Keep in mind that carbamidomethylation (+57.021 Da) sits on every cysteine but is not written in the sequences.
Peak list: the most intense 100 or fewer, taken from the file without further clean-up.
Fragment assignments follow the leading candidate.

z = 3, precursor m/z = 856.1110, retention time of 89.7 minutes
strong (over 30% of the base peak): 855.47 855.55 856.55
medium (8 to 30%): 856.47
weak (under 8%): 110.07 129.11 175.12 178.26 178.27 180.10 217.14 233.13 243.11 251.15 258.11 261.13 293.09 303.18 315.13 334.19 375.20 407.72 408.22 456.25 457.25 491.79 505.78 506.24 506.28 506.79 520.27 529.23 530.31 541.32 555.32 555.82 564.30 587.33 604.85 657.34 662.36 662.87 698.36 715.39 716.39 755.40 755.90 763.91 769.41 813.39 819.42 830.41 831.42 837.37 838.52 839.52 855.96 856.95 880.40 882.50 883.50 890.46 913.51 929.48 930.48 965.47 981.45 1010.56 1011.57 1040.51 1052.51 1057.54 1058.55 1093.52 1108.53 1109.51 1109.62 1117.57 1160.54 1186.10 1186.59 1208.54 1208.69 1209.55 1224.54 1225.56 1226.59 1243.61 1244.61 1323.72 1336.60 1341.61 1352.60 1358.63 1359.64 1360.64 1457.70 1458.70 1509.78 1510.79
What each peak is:
110.07	immonium H
175.12	y1+
251.15	int. HL
258.11	int. EQ
303.18	y2+
315.13	int. GEQ
334.19	b3+
505.78	b9++
506.28	b9++ isotope
506.79	b9++ 2nd isotope
520.27	y9-H2O++
530.31	y4+
555.32	b10++
555.82	b10++ isotope
587.33	y5+
604.85	b11++
662.36	b12++
662.87	b12++ isotope
698.36	y6-NH3+
715.39	y6+
716.39	y6+ isotope
755.40	b14++
755.90	b14++ isotope
769.41	b7+
813.39	y7-NH3+
819.42	b15++
830.41	y7+
831.42	y7+ isotope
882.50	b8+
883.50	b8+ isotope
890.46	y16-H2O++
929.48	y8+
930.48	y8+ isotope
1010.56	b9+
1011.57	b9+ isotope
1040.51	y9-NH3+
1057.54	y9+
1058.55	y9+ isotope
1109.62	b10+
1186.59	y10+
1208.69	b11+
1226.59	y11-NH3+
1243.61	y11+
1244.61	y11+ isotope
1323.72	b12+
1341.61	y12-NH3+
1358.63	y12+
1359.64	y12+ isotope
1360.64	y12+ 2nd isotope
1457.70	y13+
1458.70	y13+ isotope
1509.78	b14+
1510.79	b14+ isotope
Proposed peptide: VPHLQGHLQVVDGEQVDQGNLQR, high
PTMs: none | Precursor error: +2.5 ppm | Matched intensity: 20% | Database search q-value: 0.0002 | From protein: Hypothetical conserved protein (RHE_PA00014, Q2K2A4) | Organism: Rhizobium etli | Precursor neutral mass: 2565.311 Da | Stretches of unproven order: V1-H3, L4-H7, N20-L21

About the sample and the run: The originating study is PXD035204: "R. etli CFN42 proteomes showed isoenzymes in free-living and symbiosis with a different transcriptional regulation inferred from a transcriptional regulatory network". Sample origin: Rhizobium etli CFN 42. The sample: strain: CFN42; material: bacteroids from root nodules; setting: symbiosis with Phaseolus vulgaris; time: 18 days post-inoculation. The digest was prepared with trypsin. Acquisition: HCD on LTQ.